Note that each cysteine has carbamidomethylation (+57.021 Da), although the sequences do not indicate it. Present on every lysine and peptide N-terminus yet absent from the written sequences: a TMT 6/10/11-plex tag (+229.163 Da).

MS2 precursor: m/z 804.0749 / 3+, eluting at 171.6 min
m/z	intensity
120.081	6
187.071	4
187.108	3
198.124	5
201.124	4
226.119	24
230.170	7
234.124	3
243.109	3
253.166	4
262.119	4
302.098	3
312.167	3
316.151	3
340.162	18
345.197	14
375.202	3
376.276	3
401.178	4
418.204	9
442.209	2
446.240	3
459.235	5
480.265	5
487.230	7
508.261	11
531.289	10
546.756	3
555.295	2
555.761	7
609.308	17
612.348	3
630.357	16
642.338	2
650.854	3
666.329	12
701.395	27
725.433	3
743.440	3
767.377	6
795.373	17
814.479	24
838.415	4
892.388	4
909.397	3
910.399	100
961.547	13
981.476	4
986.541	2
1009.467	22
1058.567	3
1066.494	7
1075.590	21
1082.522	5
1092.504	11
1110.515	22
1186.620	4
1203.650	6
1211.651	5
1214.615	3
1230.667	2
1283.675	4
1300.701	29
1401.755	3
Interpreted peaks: immonium F 120.081, y2-H2O 187.071, internal-PQ-CO 198.124, internal-VT 201.124, internal-PQ 226.119, tag ion 230.170, internal-NF-CO 234.124, internal-QN 243.109, internal-NF 262.119, internal-GED 302.098, internal-DVT 316.151, internal-PQN 340.162, b1 345.197, internal-NFL 375.202, y4-NH3 401.178, y4 418.204, internal-NFLA 446.240, a2 480.265, internal-PQNF 487.230, b2 508.261, y5 531.289, b3 609.308, y6-H2O 612.348, y6 630.357, y12-NH3++ 642.338, y12++ 650.854, b4 666.329, y7 701.395, a5 767.377, b5 795.373, y8 814.479, b6-H2O 892.388, b6 910.399, y9 961.547, a7 981.476, b7 1009.467, y10-NH3 1058.567, y10 1075.590, a8 1082.522, b8-H2O 1092.504, b8 1110.515, y11-NH3 1186.620, y11 1203.650, y12-NH3 1283.675, y12 1300.701, y13 1401.755
Match: DYTGEDVTPQNFLAVLRGDA [0.99]
Monoisotopic mass: 2409.2015 Da
Protein: Legumain (LGMN, Q99538)
Protein's organism: Homo sapiens
Measured neutral mass: 2409.203 Da
Residues the ladder does not order: R17-A20

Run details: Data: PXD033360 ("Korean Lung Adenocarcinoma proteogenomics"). In terms of species, the sample is from Homo sapiens. Recorded for this sample: material: lung tissue; clinical group: never-smoker lung adenocarcinoma without EGFR or ALK alteration; extract: tryptic peptides, high-pH reversed-phase fraction, global proteome; fraction: 10. The proteins had been digested by trypsin. Fragmentation: HCD; instrument: Q Exactive.